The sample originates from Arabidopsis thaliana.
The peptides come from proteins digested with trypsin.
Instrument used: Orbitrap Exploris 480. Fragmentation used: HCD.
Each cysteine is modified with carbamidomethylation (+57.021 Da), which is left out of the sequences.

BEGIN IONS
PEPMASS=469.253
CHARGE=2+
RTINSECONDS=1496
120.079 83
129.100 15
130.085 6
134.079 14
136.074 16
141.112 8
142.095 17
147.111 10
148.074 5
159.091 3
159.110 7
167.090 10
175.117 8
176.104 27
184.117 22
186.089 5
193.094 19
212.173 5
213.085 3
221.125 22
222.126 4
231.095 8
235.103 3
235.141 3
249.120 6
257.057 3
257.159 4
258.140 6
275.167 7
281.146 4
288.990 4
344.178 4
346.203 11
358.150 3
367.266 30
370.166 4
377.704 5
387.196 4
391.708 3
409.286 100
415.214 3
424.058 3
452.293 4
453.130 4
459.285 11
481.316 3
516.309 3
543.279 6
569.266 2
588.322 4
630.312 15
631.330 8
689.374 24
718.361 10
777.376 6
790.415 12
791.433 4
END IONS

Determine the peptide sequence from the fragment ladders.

The precursor's neutral mass is 936.491 Da, given m/z 469.253 and charge 2+.

y ions in order from the C-terminus, measured from water plus a proton (19.018):
y1 147.111: +128.093 = K
y2 275.167: +128.056 = Q
y3 346.203: +71.036 = A
y4 459.285: +113.082 = L/I
y5 588.322: +129.037 = E
y6 689.374: +101.052 = T
y7 790.415: +101.041 = T
Whole peptide (MH+) minus the last y ion: 147.08 = F

FTTELAQK matches; calculated mass 936.492 Da. These steps cannot tell L from I.

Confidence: 99%
Peak labels: 120.079 is imm. F; 129.100 is y1-H2O+; 130.085 is y1-NH3+; 147.111 is y1+; 221.125 is a2+; 249.120 is b2+; 257.159 is y2-H2O+; 258.140 is y2-NH3+; 275.167 is y2+; 344.178 is internal TEL; 346.203 is y3+; 387.196 is y7-NH3++; 415.214 is internal TELA; 459.285 is y4+; 588.322 is y5+; 689.374 is y6+; 790.415 is y7+